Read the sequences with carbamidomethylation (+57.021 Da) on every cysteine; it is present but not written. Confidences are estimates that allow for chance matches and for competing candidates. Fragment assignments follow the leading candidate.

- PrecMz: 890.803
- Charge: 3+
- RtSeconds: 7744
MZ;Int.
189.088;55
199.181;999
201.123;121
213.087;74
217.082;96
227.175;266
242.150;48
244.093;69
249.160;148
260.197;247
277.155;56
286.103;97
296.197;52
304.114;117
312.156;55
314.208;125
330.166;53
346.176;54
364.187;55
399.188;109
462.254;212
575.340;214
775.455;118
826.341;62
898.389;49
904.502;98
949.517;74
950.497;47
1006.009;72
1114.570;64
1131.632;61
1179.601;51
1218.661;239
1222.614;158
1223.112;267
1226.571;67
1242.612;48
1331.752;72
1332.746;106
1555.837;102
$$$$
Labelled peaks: 260.197 -> y2, 462.254 -> y4, 575.340 -> y5, 775.455 -> y7, 904.502 -> y8, 1131.632 -> y10, 1218.661 -> y11, 1331.752 -> y12, 1555.837 -> y14, 950.497 -> y17^2, 1114.570 -> y20^2, 1222.614 -> y22^2, 227.175 -> b2, 314.208 -> b3, 1006.009 -> y18-NH3^2, 296.197 -> b3-H2O, 199.181 -> a2, 189.088 -> int. SE-CO, 201.123 -> int. IS, 217.082 -> int. SE, 242.150 -> int. IQ, 244.093 -> int. NE, 286.103 -> int. SES-H2O, 304.114 -> int. SES, 312.156 -> int. ISE-H2O, 330.166 -> int. ISE, 1223.112 -> y22^2+i, 1332.746 -> y12+i
Proposed sequence: IISESIQTNESHISNLESIISDLK
Assignment confidence: secure
PTMs: none
Formula: C114H192N30O43
Monoisotopic mass: 2669.3760 Da
Bonds covered: 13 of 23
Protein: Golgin A4 (golga4, A0A8C4GN50)
Residues: 1289-1312
Measured neutral mass: 2669.387 Da

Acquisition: Sample source (organism): Dicentrarchus labrax. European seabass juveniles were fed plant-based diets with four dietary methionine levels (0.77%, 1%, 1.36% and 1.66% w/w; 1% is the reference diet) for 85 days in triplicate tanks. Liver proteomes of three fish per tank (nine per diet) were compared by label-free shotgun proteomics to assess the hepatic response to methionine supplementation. Sample details: material: liver; time: 85 days of feeding. Cleavage enzyme: trypsin. The peptides were measured on Q Exactive.